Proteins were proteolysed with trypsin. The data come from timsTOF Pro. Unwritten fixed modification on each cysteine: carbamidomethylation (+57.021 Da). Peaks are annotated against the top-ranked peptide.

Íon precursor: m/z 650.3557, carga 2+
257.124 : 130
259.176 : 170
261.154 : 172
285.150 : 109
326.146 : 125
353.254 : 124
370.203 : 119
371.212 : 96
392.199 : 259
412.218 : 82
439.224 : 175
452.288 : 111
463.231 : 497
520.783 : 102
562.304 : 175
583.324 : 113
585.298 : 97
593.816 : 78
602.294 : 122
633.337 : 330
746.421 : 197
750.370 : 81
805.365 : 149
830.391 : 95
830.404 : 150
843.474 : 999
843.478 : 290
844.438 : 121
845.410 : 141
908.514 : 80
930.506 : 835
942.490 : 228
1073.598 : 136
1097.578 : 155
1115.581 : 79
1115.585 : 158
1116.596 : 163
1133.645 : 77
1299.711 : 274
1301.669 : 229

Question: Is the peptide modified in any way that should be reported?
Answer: No.

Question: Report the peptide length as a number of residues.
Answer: Residue count: 13.

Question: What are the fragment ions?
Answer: internal AGQ (257.124); y2 (261.154); b4 (370.203); y3 (392.199); b5-H2O (439.224); internal PLAVA (452.288); y4 (463.231); y10-H2O++ (520.783); y5 (562.304); internal PLAVAM (583.324); y12-NH3++ (585.298); y12++ (593.816); y6 (633.337); y7 (746.421); y8 (843.474); b10 (908.514); y9 (930.506); y11-H2O (1097.578); y11 (1115.585); y11 M+1 (1116.596); p (1299.711)

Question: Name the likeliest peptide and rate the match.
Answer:
* IAGQSPLAVAMNK [secure, 99%]

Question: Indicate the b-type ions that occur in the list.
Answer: b4 and b10.

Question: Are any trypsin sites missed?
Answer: No, none.